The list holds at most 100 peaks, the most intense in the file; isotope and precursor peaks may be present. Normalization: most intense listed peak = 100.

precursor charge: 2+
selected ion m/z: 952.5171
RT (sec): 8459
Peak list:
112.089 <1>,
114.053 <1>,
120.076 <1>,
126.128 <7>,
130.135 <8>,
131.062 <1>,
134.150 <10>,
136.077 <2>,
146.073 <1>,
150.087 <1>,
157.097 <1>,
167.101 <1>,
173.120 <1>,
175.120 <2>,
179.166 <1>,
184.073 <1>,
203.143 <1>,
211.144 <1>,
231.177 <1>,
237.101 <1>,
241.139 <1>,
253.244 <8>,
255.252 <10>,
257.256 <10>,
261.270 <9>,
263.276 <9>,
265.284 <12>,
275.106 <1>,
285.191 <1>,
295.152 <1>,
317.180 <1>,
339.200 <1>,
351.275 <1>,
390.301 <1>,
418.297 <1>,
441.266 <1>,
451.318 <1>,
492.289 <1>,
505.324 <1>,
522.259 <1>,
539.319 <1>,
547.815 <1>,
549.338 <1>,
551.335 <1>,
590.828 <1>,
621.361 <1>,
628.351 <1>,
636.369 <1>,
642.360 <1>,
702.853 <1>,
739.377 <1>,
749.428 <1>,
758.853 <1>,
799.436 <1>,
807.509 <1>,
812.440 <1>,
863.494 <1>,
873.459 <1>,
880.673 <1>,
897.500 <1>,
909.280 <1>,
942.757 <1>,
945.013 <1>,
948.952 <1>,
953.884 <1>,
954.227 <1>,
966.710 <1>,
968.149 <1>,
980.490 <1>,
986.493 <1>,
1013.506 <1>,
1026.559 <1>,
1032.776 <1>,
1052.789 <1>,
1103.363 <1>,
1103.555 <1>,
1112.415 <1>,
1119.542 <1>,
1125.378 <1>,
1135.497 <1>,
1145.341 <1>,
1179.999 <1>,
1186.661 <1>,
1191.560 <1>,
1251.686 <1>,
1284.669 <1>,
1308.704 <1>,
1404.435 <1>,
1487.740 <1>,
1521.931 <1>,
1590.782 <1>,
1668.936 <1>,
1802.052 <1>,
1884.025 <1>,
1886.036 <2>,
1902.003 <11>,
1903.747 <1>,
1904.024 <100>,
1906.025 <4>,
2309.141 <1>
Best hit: [+304.2071]-LMSINYLGSVYPSR 0.60
Measured neutral mass: 1903.020 Da
Interpreted peaks: 126.128 -> tag reporter | 130.135 -> tag reporter | 134.150 -> tag reporter | 136.077 -> immonium Y | 175.120 -> y1 | 390.301 -> a1 | 418.297 -> b1 | 522.259 -> y4 | 549.338 -> b2 | 636.369 -> b3 | 863.494 -> b5 | 1026.559 -> b6 | 1904.024 -> prec

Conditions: The biological source of the sample is Cricetulus griseus. Experimental condition: run type: fraction series; strain: CHO-K1 GS; material: cells; extract: tryptic peptides, high pH reversed-phase fraction; fraction: fraction 4. Digested with trypsin. The peptides were measured on timsTOF Pro.